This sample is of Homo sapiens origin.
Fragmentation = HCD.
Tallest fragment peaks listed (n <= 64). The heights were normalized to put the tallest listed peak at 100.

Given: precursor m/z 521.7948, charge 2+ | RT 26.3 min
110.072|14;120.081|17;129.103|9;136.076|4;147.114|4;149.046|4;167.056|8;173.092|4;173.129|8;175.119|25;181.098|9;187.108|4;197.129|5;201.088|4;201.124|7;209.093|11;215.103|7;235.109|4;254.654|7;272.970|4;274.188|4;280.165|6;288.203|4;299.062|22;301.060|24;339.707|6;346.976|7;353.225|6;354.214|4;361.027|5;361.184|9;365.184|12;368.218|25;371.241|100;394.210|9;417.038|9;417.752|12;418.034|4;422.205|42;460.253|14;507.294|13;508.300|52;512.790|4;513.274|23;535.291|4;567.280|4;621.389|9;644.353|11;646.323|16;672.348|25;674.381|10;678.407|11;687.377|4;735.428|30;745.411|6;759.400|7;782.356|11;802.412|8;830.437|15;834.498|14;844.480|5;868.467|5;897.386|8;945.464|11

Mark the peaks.
110.072 [imm. H], 175.119 [y1+], 181.098 [a2+], 197.129 [internal PV], 209.093 [b2+], 274.188 [y2+], 280.165 [a3+], 339.707 [y6++], 354.214 [y3-NH3+], 365.184 [b4+], 368.218 [y7++], 371.241 [y3+], 394.210 [a5+], 417.752 [y8++], 422.205 [b5+], 507.294 [a6+], 508.300 [y4+], 512.790 [precursor-H2O++], 535.291 [b6+], 621.389 [y5+], 644.353 [a7+], 672.348 [b7+], 678.407 [y6+], 735.428 [y7+], 834.498 [y8+], 868.467 [b9+]

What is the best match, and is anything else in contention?
1) (-17.03)-QPVGGIHPVR: 0.99

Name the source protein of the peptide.
Phospholipid scramblase 4 (PLSCR4, Q9NRQ2), residues 73 to 82.

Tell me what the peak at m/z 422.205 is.
At m/z 422.205 the ion is b5+, which denotes the first 5 residues (QPVGG), charge 1+.